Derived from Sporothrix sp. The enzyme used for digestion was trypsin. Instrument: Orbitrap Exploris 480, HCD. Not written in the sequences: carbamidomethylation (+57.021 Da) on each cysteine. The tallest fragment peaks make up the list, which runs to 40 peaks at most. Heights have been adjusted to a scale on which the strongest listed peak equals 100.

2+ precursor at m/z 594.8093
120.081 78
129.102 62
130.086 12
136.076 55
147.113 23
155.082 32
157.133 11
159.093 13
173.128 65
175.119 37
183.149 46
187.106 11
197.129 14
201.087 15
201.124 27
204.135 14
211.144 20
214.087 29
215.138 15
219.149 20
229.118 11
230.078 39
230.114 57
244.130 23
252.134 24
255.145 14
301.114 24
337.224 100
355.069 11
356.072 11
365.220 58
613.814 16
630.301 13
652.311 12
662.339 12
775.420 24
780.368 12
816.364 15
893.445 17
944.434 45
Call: DNAIIEESLGK, probability 0.90
Modifications: none | Molecular formula: C50H85N13O20 | Theoretical neutral mass: 1187.6034 Da | Share of listed intensity explained: 19% | Bond coverage: 6 of 10 | Observed mass: 1187.604 Da | Cleavage: one end was not made by the enzyme | Residues whose order the peaks leave open: D1-N2, E6-L9
Peak labels: y(1) +K at 147.113 | y(2) +G at 204.135 | y(6) at 662.339 | y(7) +I at 775.420 | b(2) +DN at 230.078 | b(3) +A at 301.114 | y(1)-H2O at 129.102 | y(1)-NH3 at 130.086 | y(2)-NH3 at 187.106